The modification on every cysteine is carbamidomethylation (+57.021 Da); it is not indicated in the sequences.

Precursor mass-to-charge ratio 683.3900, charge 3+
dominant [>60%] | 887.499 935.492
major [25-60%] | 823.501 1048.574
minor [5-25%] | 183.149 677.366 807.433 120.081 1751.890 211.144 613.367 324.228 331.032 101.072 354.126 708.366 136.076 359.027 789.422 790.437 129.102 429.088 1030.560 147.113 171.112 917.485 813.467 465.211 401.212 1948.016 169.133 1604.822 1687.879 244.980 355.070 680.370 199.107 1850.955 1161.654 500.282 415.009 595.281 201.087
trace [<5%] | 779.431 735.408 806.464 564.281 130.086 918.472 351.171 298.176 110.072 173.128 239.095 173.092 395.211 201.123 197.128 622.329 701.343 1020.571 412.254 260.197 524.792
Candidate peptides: {"EALSGHLVQLIPILVNGM[Oxidation]K": "99%"}
Elemental formula: C92H158N24O26S
Monoisotopic mass: 2047.1500 Da
Error: -0.9 ppm
Cleavages seen: 12 of 18
Protein match: Transportin-2 (tnpo2b, A0A8M9PNK8)
Location: 289-307
Species: Danio rerio
Neutral mass: 2047.148 Da
Order not shown by the fragments: E1-A2, L3-H6, P12-I13, G17-M18
Marked peaks: {"immonium Q": 101.072, "immonium H": 110.072, "y1-H2O": 129.102, "y1-NH3": 130.086, "y1": 147.113, "a2": 173.092, "internal LS-CO": 173.128, "internal IP-CO": 183.149, "b2": 201.087, "internal LS": 201.123, "internal IP": 211.144, "internal LIP": 324.228, "y3": 351.171, "b8-H2O++": 395.211, "y4-CH4SO": 401.212, "y4": 465.211, "y5-CH4SO": 500.282, "b10++": 524.792, "y5": 564.281, "b6": 595.281, "y6-CH4SO": 613.367, "y6": 677.366, "a7": 680.370, "b7": 708.366, "b8-H2O": 789.422, "b8": 807.433, "y8-CH4SO": 823.501, "y8": 887.499, "b9-H2O": 917.485, "b9-NH3": 918.472, "b9": 935.492, "b10-H2O": 1030.560, "b10": 1048.574, "b11": 1161.654}

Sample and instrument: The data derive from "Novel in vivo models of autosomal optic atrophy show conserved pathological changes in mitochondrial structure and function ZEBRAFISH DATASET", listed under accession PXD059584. The sample derives from Danio rerio. Recorded for this sample: material: larval heads. The digestion used trypsin. For these measurements the instrument was Q Exactive. Where isotope peaks gave a fragment's charge, it was converted to its singly charged m/z.